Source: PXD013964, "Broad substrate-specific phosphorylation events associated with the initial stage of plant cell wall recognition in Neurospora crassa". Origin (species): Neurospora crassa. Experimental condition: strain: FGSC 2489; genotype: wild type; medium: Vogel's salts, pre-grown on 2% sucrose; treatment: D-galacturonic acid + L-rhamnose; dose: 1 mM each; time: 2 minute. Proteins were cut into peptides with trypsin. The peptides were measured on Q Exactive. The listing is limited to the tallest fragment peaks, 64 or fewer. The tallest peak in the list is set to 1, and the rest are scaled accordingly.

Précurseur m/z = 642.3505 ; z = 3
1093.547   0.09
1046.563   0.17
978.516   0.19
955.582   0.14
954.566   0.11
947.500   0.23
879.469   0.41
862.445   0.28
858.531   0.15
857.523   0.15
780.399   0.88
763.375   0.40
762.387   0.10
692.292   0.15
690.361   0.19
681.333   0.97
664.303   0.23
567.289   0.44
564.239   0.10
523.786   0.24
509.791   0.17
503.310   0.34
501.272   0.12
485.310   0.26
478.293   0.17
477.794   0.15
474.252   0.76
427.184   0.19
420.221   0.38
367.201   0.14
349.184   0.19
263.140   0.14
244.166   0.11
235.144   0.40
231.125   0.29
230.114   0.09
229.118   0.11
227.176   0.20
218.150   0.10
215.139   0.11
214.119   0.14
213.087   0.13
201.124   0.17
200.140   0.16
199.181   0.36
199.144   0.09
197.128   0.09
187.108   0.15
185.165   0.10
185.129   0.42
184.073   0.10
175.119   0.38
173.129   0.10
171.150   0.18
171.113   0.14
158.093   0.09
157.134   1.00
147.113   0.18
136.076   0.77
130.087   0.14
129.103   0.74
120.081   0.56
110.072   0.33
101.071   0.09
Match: AIAKHPDVDVVVNFASSR
How sure: high
Modifications: none
Molecular formula: C85H137N25O26
Calculated monoisotopic mass: 1924.0167 Da
Precursor mass error: +6.8 ppm
Peak assignments: 157.134 [a(2)], 681.333 [y(6)], 780.399 [y(7)], 474.252 [b(9)++], 120.081 [immonium F], 567.289 [y(5)], 185.129 [b(2)], 879.469 [y(8)], 763.375 [y(7)-NH3], 420.221 [y(4)], 175.119 [y(1)], 503.310 [b(5)-H2O], 110.072 [immonium H], 862.445 [y(8)-NH3], 523.786 [b(10)++], 947.500 [b(9)], 664.303 [y(6)-NH3], 349.184 [y(3)], 427.184 [internal PDVD], 171.150 [internal VV-CO], 1046.563 [b(10)], 200.140 [internal AK], 214.119 [internal VN], 367.201 [b(7)++], 213.087 [internal PD], 762.387 [y(7)-H2O], 199.144 [internal VV], 158.093 [y(1)-NH3]